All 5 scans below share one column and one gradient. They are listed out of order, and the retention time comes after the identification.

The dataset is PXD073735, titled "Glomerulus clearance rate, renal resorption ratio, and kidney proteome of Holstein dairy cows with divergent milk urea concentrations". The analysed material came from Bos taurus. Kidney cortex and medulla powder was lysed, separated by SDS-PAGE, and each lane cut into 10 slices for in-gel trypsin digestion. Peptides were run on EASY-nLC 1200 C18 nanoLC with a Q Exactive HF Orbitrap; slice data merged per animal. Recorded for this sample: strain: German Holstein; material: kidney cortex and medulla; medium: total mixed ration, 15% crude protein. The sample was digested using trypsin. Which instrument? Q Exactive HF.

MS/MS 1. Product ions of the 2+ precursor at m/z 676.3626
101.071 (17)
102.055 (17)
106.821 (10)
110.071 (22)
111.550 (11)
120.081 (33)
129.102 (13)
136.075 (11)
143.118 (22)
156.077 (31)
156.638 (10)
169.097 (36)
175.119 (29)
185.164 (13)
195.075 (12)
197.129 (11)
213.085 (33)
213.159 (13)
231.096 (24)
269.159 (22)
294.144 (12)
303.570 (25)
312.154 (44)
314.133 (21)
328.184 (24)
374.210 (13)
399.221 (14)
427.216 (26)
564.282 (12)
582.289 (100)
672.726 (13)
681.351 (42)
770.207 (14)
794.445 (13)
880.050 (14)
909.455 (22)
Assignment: ETVLDIVPTDIH
Reliability: 99%
Fragment ions: 102.055 -> a1 | 110.071 -> Imm-H | 156.077 -> y1 | 185.164 -> int. VL-CO | 197.129 -> int. VP | 213.085 -> b2-H2O | 213.159 -> int. VL | 231.096 -> b2 | 269.159 -> y2 | 312.154 -> b3-H2O | 314.133 -> int. PTD | 328.184 -> int. VLD | 427.216 -> int. PTDI | 564.282 -> y5-H2O | 582.289 -> y5 | 681.351 -> y6 | 794.445 -> y7 | 909.455 -> y8
Eluted at 75.2 min

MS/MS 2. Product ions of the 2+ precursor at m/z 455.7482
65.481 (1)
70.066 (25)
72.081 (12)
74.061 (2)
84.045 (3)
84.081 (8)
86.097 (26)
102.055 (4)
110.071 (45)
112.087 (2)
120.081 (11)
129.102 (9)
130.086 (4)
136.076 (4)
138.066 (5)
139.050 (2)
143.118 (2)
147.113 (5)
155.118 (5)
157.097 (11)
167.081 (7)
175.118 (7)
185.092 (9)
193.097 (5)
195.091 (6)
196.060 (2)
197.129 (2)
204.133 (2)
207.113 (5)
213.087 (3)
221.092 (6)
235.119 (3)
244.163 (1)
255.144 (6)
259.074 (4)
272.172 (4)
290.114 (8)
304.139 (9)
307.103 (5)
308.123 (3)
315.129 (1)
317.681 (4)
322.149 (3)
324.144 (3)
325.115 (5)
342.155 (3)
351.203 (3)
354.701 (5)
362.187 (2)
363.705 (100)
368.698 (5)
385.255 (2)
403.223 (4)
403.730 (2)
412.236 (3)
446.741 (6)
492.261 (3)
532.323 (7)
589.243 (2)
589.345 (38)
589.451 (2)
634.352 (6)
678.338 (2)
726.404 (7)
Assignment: SPHGFLPR
Reliability: 99%
Fragment ions: 70.066 -> Imm-P | 86.097 -> Imm-L/I | 110.071 -> Imm-H | 112.087 -> Imm-R-NH3 | 120.081 -> Imm-F | 157.097 -> a2 | 167.081 -> b2-H2O | 175.118 -> y1 | 185.092 -> b2 | 235.119 -> int. PH | 255.144 -> y2-NH3 | 272.172 -> y2 | 304.139 -> b3-H2O | 322.149 -> b3 | 342.155 -> int. HGF | 363.705 -> y6++ | 385.255 -> y3 | 412.236 -> y7++ | 446.741 -> p-H2O++ | 532.323 -> y4 | 589.345 -> y5 | 726.404 -> y6
Eluted at 31.3 min

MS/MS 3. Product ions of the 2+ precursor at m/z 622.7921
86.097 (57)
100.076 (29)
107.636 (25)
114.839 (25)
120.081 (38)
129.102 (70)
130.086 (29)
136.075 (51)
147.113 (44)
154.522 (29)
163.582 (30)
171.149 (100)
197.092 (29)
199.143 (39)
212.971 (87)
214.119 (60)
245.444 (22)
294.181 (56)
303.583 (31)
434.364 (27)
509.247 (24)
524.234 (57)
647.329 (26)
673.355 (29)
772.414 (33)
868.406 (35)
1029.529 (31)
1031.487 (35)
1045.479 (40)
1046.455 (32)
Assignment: VNYGSSIN[Deamidated]DFK
Reliability: 95%
Fragment ions: 86.097 -> Imm-L/I | 120.081 -> Imm-F | 129.102 -> y1-H2O | 130.086 -> y1-NH3 | 136.075 -> Imm-Y | 147.113 -> y1 | 197.092 -> b2-NH3 | 214.119 -> b2 | 294.181 -> y2 | 524.234 -> y4 | 868.406 -> y8
Eluted at 39.0 min

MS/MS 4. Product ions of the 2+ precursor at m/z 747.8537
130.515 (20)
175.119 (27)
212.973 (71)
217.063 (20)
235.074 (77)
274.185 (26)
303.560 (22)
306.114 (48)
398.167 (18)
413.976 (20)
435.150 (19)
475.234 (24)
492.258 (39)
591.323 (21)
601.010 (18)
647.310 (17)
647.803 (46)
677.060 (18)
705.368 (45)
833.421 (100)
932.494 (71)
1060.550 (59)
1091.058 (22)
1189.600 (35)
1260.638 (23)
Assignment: M[Oxidation]SAEQVQNVW[Dioxidation]VR
Reliability: 90%
Fragment ions: 175.119 -> y1 | 217.063 -> b2-H2O | 235.074 -> b2 | 274.185 -> y2 | 306.114 -> b3 | 435.150 -> b4 | 475.234 -> y3-NH3 | 492.258 -> y3 | 591.323 -> y4 | 705.368 -> y5 | 833.421 -> y6 | 932.494 -> y7 | 1060.550 -> y8 | 1189.600 -> y9 | 1260.638 -> y10
Eluted at 38.2 min

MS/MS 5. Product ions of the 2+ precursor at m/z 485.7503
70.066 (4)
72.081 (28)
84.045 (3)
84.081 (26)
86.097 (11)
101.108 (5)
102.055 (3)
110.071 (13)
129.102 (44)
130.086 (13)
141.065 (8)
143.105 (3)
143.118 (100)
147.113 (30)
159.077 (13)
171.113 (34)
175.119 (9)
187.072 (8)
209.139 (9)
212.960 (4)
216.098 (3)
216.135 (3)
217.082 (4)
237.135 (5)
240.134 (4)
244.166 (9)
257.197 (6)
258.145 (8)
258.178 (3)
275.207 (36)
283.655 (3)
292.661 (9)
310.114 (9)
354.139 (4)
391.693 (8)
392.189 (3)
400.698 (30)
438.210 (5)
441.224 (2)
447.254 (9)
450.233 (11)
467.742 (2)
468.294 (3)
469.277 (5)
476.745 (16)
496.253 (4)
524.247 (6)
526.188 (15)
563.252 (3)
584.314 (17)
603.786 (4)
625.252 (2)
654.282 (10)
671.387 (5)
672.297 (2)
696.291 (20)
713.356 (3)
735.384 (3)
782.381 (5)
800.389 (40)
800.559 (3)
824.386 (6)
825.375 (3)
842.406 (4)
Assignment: AVSEHGDKK
Reliability: 99%
Fragment ions: 72.081 -> Imm-V | 84.045 -> Imm-E-H2O | 84.081 -> Imm-K-NH3 | 101.108 -> Imm-K | 102.055 -> Imm-E | 110.071 -> Imm-H | 129.102 -> y1-H2O | 130.086 -> y1-NH3 | 143.118 -> a2 | 147.113 -> y1 | 171.113 -> b2 | 217.082 -> int. SE | 240.134 -> b3-H2O | 257.197 -> y2-H2O | 258.145 -> b3 | 258.178 -> y2-NH3 | 275.207 -> y2 | 283.655 -> y5-H2O++ | 292.661 -> y5++ | 310.114 -> int. HGD | 354.139 -> int. SEH | 391.693 -> y7-H2O++ | 400.698 -> y7++ | 438.210 -> int. HGDK | 441.224 -> y8-H2O++ | 447.254 -> y4 | 450.233 -> y8++ | 476.745 -> p-H2O++ | 496.253 -> a5 | 524.247 -> b5 | 563.252 -> b6-H2O | 584.314 -> y5 | 696.291 -> b7 | 713.356 -> y6 | 782.381 -> y7-H2O | 800.389 -> y7 | 824.386 -> b8
Eluted at 13.7 min